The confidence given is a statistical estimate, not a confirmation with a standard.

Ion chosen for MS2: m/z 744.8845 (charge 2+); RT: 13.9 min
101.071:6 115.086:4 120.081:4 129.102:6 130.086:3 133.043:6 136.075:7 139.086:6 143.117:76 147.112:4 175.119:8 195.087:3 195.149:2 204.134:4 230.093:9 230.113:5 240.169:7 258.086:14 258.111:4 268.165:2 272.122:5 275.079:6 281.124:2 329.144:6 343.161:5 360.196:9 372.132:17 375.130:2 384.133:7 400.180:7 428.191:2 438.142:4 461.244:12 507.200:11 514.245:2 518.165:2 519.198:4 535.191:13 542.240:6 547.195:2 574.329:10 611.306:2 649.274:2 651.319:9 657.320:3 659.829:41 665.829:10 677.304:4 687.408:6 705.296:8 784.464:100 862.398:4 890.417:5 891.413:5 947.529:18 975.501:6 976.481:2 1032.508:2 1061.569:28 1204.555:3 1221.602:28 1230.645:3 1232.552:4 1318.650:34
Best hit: (cam)-LPC(cam)NYPLLTGQR, probability 85%
Modified residues: carbamidomethylation on the N-terminus and carbamidomethylation on C3; Formula: C65H105N19O19S; Monoisotopic mass: 1487.7555 Da; Intensity explained: 74%; Backbone bonds with an ion: 10 of 11; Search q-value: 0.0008; Protein: V-type proton ATPase catalytic subunit A (vatA, P54647); Protein positions: 222-233; Neutral mass: 1487.754 Da
Peak assignments: [(784.46, "y7"), (143.12, "a1"), (659.83, "y11++"), (1318.65, "y11"), (1221.60, "y10"), (1061.57, "y9"), (947.53, "y8"), (372.13, "PC(cam)N internal"), (535.19, "PC(cam)NY internal"), (461.24, "y4"), (574.33, "y5"), (651.32, "y11-NH3++"), (360.20, "y3"), (175.12, "y1"), (705.30, "b5"), (240.17, "a2"), (136.08, "imm. Y"), (542.24, "b4"), (133.04, "imm. C(cam)"), (101.07, "imm. Q"), (687.41, "y6"), (275.08, "C(cam)N internal"), (438.14, "C(cam)NY internal"), (677.30, "a5"), (1204.56, "y10-NH3"), (514.25, "a4"), (611.31, "y10++"), (268.17, "b2"), (428.19, "b3")]

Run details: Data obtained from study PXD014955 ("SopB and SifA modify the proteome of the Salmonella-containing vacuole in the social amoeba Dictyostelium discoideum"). Species in the dataset: Dictyostelium discoideum and Salmonella enterica subsp. enterica serovar Typhimurium str. 14028S. Recorded for this sample: fraction: gel slice 4. Protease for the digest: trypsin. MS/MS on Q Exactive, fragmentation by HCD.